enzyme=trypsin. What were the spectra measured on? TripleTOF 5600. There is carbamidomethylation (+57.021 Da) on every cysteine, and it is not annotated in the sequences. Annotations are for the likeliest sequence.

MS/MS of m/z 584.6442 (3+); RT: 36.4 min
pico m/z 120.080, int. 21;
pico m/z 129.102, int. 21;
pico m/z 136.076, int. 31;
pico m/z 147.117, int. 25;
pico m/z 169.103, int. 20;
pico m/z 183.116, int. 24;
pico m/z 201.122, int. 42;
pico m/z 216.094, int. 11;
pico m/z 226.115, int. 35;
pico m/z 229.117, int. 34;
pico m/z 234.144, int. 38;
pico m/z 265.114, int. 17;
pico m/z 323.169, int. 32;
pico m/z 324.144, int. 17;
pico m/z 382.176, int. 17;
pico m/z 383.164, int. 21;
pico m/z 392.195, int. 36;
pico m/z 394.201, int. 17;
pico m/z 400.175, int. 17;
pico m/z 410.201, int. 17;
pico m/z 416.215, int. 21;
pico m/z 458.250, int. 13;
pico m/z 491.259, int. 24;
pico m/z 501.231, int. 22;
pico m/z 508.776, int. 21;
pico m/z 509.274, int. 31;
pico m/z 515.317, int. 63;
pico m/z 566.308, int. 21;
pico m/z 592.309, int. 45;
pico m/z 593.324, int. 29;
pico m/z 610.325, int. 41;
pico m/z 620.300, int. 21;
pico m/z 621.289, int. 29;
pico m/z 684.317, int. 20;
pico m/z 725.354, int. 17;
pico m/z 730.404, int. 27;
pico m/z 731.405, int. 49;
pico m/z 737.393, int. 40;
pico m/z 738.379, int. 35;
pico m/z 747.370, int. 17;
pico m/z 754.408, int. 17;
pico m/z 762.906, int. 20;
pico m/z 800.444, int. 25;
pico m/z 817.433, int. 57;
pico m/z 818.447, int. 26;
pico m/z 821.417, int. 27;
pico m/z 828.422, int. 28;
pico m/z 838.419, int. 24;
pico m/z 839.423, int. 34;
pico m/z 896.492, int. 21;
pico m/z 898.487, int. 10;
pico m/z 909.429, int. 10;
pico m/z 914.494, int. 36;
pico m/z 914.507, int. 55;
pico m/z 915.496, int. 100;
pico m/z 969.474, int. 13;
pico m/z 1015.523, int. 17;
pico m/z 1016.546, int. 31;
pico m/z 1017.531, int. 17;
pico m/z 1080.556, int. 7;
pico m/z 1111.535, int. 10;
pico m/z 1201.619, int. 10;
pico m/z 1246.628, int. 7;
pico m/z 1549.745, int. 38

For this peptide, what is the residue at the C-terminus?
Lysine, written K.

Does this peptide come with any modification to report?
Negative.

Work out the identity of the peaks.
y2 +SK = 234.144, y5 +PAI = 515.317, y7 +NT = 730.404, y8 +S = 817.433, y9 +P = 914.494, y10 +T = 1015.523, y12 +SV = 1201.619, b2 +ID = 229.117, b7 = 737.393, b8 +T = 838.419, y1-H2O = 129.102, y9-H2O = 896.492, y12-H2O²⁺ = 592.309, b6-H2O = 620.300, b6-NH3 = 621.289, b8-NH3 = 821.417, a2 = 201.122, internal PPQ = 323.169, internal PPQS = 410.201

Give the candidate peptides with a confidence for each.
  IDPPQSVTPSNTPAISK, 0.99

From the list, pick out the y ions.
y2, y5, y7, y8, y9, y10 and y12.